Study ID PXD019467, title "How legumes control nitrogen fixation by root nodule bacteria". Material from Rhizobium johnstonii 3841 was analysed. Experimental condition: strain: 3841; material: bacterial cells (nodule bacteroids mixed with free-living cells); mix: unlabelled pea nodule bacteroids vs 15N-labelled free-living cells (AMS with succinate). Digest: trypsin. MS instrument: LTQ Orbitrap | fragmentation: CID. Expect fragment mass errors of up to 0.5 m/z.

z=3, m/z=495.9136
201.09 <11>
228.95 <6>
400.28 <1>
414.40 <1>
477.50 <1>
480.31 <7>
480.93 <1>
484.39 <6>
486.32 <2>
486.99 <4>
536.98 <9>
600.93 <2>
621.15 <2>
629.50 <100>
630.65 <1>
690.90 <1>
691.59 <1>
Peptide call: DLGQIC[Carbamidomethyl]HLC[Carbamidomethyl]IEK
Certainty: 0.90
Next best: none found
Mods: carbamidomethylation on C6 and carbamidomethylation on C9 | Precursor error: +5.0 ppm | Bond coverage: 4 of 11 | Precursor neutral mass: 1484.719 Da | Stretches of unproven order: D1-L2, C6-K12
Ion assignments: 201.09 a2 | 228.95 b2 | 480.31 y7²⁺ | 536.98 y8²⁺ | 600.93 y9²⁺ | 629.50 y10²⁺